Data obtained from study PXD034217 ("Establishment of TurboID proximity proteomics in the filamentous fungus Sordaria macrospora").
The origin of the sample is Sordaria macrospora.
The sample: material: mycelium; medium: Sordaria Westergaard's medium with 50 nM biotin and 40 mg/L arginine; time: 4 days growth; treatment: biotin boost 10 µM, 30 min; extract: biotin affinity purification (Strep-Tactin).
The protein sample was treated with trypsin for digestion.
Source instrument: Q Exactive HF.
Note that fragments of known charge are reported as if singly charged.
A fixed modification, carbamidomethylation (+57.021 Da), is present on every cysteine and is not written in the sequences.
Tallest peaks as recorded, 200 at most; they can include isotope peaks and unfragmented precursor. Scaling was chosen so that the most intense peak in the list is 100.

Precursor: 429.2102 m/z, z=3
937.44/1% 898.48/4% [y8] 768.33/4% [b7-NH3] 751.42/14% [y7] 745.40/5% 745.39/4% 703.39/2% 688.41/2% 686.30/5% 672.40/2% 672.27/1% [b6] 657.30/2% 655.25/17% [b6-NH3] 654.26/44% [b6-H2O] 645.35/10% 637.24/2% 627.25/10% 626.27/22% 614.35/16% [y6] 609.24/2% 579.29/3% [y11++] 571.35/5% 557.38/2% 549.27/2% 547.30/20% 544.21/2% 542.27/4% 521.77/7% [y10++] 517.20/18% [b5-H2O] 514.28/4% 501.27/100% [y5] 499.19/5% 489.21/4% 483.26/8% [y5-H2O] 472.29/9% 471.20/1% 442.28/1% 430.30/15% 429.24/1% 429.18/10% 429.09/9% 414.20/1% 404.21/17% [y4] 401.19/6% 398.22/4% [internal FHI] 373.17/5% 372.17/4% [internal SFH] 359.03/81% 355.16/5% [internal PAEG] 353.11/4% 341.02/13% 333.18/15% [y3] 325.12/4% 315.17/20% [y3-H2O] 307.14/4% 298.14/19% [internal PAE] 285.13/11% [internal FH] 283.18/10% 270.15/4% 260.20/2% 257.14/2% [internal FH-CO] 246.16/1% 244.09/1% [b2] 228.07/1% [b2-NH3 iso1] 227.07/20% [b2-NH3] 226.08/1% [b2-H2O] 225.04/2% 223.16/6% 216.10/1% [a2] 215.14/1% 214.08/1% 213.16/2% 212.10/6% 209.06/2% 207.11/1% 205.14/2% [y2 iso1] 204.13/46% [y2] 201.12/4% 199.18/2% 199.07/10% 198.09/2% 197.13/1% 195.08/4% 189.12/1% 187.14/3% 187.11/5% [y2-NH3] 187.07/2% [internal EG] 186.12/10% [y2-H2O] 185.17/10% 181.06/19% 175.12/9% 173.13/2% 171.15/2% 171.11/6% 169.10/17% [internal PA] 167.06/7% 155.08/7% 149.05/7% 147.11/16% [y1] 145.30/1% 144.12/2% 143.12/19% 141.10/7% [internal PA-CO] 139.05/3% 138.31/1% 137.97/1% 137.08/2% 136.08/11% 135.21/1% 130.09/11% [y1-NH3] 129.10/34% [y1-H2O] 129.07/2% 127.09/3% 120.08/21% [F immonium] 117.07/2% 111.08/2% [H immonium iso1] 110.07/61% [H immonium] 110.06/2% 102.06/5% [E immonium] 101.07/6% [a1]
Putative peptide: QDGSFHIPAEGK, 99%
Mods: none; Formula: C56H84N16O19; Precursor error: -0.8 ppm; Backbone bonds with an ion: 10 of 11; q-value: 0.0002; Protein match: 60S ribosomal protein L7 (SMACR_02108, A0A8S8ZG88); Protein positions: 76-87; Neutral mass: 1284.609 Da; Stretches of unproven order: G3-S4